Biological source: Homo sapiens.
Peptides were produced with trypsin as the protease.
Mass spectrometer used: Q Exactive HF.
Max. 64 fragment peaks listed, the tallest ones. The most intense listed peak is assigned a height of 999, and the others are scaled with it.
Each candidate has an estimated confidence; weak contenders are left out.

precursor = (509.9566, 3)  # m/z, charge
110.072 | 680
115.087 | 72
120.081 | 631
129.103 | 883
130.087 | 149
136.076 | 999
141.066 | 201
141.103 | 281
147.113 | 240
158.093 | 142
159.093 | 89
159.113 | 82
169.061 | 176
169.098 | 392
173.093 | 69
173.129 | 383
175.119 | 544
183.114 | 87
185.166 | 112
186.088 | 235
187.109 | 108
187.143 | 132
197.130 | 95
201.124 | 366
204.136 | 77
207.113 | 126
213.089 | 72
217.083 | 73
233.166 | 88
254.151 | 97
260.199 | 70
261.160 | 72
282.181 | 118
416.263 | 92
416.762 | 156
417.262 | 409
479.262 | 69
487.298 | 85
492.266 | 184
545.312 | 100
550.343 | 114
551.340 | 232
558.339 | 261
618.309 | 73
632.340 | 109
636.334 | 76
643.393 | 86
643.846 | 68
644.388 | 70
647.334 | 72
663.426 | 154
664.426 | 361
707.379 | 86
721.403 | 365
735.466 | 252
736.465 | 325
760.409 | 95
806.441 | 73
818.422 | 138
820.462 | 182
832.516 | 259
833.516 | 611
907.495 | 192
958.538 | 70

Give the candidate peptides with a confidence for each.
LKSELHLLDFQGK (99%)

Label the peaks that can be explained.
imm H 110.07, imm F 120.08, y1-H2O 129.10, y1-NH3 130.09, y1 147.11, y2-NH3 187.11, y2 204.14, y4 479.26, y11 2+ 643.85, y6 707.38, y7 820.46

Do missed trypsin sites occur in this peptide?
After K2; 1 in total.

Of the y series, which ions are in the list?
y1, y2, y4, y6, y7 and y11.